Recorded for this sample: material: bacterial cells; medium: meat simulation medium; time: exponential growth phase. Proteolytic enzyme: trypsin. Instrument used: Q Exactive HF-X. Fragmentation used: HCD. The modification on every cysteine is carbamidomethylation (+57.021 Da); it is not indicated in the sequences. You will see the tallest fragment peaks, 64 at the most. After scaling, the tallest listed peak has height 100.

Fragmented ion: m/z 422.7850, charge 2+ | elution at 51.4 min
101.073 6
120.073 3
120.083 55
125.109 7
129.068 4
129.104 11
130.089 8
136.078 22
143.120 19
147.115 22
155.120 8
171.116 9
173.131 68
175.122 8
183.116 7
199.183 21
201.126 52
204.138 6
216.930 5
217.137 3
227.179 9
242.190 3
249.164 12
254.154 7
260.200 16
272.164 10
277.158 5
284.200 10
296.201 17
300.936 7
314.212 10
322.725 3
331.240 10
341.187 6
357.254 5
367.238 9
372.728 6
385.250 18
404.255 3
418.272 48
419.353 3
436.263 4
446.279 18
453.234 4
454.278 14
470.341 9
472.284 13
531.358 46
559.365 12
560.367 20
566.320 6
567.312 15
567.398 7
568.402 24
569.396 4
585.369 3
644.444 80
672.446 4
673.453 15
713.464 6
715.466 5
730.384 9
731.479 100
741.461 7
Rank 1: LSLISAIK (very high, 99%)
Chemical formula: C39H73N9O11 | Error: +14.8 ppm | Share of listed intensity explained: 58% | Bond coverage: 7 of 7 | Measured neutral mass: 843.555 Da
Identified fragments:
  129.104 y1-H2O
  130.089 y1-NH3
  147.115 y1
  173.131 a2
  183.116 b2-H2O
  199.183 int. LI-CO
  201.126 b2
  227.179 int. LI
  242.190 y2-H2O
  254.154 int. ISA-H2O
  260.200 y2
  272.164 int. ISA
  296.201 b3-H2O
  314.212 b3
  322.725 y6++
  331.240 y3
  385.250 int. LISA
  418.272 y4
  531.358 y5
  585.369 b6
  644.444 y6
  713.464 y7-H2O
  731.479 y7